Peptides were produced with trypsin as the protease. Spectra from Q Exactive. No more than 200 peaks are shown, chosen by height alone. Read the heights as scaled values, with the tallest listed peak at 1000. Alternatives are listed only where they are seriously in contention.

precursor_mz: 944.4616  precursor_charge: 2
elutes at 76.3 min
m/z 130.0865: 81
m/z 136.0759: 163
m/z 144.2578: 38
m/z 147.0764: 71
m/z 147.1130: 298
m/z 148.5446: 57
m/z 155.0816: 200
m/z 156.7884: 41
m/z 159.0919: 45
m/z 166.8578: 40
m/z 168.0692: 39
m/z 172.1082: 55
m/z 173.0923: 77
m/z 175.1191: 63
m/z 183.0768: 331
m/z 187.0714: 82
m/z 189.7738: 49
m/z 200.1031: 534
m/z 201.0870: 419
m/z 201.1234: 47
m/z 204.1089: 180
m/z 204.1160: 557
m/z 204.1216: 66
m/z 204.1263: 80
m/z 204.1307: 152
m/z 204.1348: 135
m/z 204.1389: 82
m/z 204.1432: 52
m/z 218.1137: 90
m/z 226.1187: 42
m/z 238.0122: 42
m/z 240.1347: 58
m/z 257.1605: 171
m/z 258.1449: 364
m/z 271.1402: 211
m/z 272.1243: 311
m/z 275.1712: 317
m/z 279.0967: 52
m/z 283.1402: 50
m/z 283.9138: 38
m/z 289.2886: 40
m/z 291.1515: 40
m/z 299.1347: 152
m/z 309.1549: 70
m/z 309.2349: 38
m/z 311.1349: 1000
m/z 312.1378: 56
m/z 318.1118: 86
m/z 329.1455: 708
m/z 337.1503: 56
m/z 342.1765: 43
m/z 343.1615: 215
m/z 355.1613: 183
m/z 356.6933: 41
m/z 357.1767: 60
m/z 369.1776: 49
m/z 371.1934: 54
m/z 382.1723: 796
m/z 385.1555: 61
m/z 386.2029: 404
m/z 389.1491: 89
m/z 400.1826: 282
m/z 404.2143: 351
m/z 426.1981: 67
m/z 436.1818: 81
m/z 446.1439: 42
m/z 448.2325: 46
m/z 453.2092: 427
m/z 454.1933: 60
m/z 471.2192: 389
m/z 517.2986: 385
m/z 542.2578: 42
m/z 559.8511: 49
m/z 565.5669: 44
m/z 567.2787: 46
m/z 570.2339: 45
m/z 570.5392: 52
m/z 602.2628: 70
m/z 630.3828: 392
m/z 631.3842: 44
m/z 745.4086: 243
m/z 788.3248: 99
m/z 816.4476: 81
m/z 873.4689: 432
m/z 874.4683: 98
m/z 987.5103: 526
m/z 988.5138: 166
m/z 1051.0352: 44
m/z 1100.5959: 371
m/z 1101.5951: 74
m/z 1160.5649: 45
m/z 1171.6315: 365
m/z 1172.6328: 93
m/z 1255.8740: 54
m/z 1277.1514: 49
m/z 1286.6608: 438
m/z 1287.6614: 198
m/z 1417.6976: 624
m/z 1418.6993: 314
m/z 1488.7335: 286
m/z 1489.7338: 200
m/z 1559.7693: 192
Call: EAQAAMDALNGADLLEQK (99%)
Formula: C78H130N22O30S
Calculated mass: 1886.9044 Da
Precursor error: +2.3 ppm
Share of listed intensity explained: 75%
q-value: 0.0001
Residues the ladder does not order: E1-A2
Ion assignments: 130.09 = y1-NH3, 147.11 = y1, 172.11 = int(AQ-CO), 173.09 = a2, 183.08 = b2-H2O, 187.07 = int(DA), 200.10 = int(AQ), 201.09 = b2, 257.16 = y2-H2O, 258.14 = y2-NH3, 271.14 = int(AQA), 275.17 = y2, 311.13 = b3-H2O, 312.14 = b3-H2O iso1, 318.11 = int(AMD), 329.15 = b3, 342.18 = int(AQAA), 357.18 = int(GADL), 371.19 = int(LEQ), 382.17 = b4-H2O, 386.20 = y3-H2O, 389.15 = int(AAMD), 400.18 = b4, 404.21 = y3, 453.21 = b5-H2O, 454.19 = b5-NH3, 471.22 = b5, 517.30 = y4, 602.26 = b6, 630.38 = y5, 631.38 = y5 iso1, 745.41 = y6, 788.32 = b8, 816.45 = y7, 873.47 = y8, 874.47 = y8 iso1, 987.51 = y9, 988.51 = y9 iso1, 1100.60 = y10, 1101.60 = y10 iso1, 1171.63 = y11, 1172.63 = y11 iso1, 1286.66 = y12, 1287.66 = y12 iso1, 1417.70 = y13, 1418.70 = y13 iso1, 1488.73 = y14, 1489.73 = y14 iso1, 1559.77 = y15